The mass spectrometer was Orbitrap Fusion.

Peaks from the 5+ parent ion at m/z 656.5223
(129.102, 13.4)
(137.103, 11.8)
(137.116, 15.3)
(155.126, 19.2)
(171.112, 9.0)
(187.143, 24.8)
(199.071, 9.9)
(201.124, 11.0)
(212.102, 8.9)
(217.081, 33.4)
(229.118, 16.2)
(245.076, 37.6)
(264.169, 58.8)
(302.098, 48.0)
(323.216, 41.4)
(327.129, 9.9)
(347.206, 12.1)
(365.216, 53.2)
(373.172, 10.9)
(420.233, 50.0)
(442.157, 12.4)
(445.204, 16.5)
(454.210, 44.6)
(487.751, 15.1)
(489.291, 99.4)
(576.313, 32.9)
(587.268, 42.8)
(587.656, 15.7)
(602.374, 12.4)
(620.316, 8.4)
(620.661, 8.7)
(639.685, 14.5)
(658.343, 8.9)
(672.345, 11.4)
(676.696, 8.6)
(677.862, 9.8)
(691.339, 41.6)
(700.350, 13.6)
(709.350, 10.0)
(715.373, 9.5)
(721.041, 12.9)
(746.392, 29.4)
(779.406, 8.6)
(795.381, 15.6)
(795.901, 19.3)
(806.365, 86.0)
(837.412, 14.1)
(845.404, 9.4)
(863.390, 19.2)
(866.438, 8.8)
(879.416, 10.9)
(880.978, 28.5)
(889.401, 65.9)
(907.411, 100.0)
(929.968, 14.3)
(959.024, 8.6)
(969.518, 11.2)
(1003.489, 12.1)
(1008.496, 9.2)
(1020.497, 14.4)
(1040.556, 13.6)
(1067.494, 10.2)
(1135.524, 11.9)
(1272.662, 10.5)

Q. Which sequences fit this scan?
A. {"R[+10.0083]PTPNDDTLDEGVGLVHSNIATEHIPS[+79.9663]PAK[+8.0142]": "99%"}

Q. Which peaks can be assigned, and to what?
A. 907.411: b8 | 489.291: y5-H3PO4 | 806.365: b7 | 889.401: b8-H2O | 264.169: b2 | 365.216: b3 | 302.098: internal-DEG | 454.210: b8 2+ | 587.268: y5 | 691.339: b6 | 323.216: y3 | 245.076: internal-DE | 217.081: internal-DT | 576.313: b5 | 746.392: y14-H3PO4 2+ | 880.978: y17-H3PO4 2+ | 155.126: y1 | 445.204: b8-H2O 2+ | 229.118: internal-LD | 795.381: y14 2+ | 137.116: y1-H2O | 1020.497: b9 | 929.968: y17 2+ | 837.412: y7 | 700.350: y6 | 1040.556: y10-H3PO4 | 442.157: internal-PNDD | 602.374: y6-H3PO4 | 347.206: b3-H2O | 1135.524: b10 | 672.345: y19 3+ | 969.518: y9-H3PO4 | 201.124: internal-LD-CO | 879.416: a8 | 1067.494: y9 | 327.129: internal-PND | 199.071: internal-DT-H2O | 677.862: y13-H3PO4 2+ | 171.112: internal-GL | 212.102: internal-PN | 959.024: y19-H3PO4 2+ | 620.316: y17 3+

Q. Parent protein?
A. Hydroxymethylglutaryl-CoA synthase, cytoplasmic (HMGCS1, Q01581), residues 469 to 498.

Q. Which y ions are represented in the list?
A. y1, y3, y5, y6, y7, y9, y14, y17 and y19.